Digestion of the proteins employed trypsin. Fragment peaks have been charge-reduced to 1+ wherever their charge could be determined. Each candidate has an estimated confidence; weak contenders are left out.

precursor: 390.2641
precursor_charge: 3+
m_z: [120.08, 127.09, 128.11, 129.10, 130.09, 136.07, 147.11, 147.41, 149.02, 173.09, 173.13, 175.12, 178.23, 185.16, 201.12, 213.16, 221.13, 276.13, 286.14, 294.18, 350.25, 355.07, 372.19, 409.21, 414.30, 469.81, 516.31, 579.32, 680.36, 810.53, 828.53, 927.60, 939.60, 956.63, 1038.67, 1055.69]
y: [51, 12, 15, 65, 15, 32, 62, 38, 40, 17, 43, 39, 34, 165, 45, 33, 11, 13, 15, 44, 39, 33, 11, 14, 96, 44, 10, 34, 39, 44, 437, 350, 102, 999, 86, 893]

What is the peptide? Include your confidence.
  IVKNINKVLK, probability 99%

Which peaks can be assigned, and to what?
147.11	y1
828.53	y7
956.63	y8
1055.69	y9
213.16	b2
129.10	y1-H2O
130.09	y1-NH3
939.60	y8-NH3
1038.67	y9-NH3
185.16	a2

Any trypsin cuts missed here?
2, located after K3 and K7.

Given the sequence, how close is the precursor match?
Error in ppm: +0.1 (calculated m/z 390.2641).